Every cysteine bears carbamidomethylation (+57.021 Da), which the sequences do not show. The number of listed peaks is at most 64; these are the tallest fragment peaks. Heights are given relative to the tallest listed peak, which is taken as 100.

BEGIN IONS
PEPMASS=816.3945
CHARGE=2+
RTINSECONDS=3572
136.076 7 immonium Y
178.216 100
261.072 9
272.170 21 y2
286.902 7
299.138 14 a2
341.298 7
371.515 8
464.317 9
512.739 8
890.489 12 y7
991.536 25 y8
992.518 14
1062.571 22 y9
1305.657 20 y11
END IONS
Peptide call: YYNEATGGK[GG]YVPR
Probability correct: 90%
Calculated monoisotopic mass: 1630.7740 Da | Explained intensity: 43% | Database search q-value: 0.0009 | Residues whose order the peaks leave open: N3-E4, G7-V11, P12-R13

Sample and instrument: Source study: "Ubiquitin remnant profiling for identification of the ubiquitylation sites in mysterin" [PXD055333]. The sample is from Homo sapiens. Conditions of this sample: strain: HEK293T; material: cells; genotype: mysterin ATPase mutant (K2426A/K2775A) overexpression; extract: K-ε-GG ubiquitin remnant peptide enrichment. The digesting enzyme was trypsin. Instrument: Orbitrap Fusion Lumos (fragmentation by HCD).